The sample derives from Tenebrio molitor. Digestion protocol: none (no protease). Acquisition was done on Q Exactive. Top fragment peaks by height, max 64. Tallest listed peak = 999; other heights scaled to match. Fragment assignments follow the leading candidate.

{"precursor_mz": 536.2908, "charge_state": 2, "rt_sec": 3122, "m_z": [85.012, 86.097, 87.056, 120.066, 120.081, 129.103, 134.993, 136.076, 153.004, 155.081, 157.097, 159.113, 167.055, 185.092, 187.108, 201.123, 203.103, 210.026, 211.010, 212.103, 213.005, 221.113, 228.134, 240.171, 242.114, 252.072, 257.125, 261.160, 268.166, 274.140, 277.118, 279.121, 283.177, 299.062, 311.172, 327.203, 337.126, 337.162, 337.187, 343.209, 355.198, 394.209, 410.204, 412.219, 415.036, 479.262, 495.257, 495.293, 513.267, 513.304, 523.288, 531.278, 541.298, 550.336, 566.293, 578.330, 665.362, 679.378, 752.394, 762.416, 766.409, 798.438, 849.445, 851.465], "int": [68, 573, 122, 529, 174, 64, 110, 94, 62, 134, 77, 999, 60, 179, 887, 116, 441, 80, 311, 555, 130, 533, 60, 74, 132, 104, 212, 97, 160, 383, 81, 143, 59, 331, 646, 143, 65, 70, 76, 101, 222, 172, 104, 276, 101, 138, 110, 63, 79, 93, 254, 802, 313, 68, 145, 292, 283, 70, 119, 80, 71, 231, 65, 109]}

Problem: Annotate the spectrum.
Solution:
86.097  imm L/I
87.056  imm N
120.066  y1
155.081  internal PG
157.097  internal SP-CO
159.113  a2
185.092  internal SP
187.108  b2
201.123  internal VT
203.103  y2-H2O
212.103  internal PN
221.113  y2
242.114  internal SPG
268.166  internal PGL
274.140  b3
311.172  internal PNV
355.198  internal SPGL
410.204  b5-H2O
412.219  internal PNVT
479.262  internal PGLPN
513.267  y5-H2O
513.304  a6
523.288  b6-H2O
531.278  y5
541.298  b6
578.330  internal PGLPNV
752.394  b8
798.438  y8
851.465  b9

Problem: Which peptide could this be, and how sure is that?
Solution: SVSPGLPNVTT 0.99

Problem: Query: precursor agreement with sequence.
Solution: A theoretical m/z of 536.2877 puts the error at +5.8 ppm.

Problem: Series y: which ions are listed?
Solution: y1, y2, y5 and y8.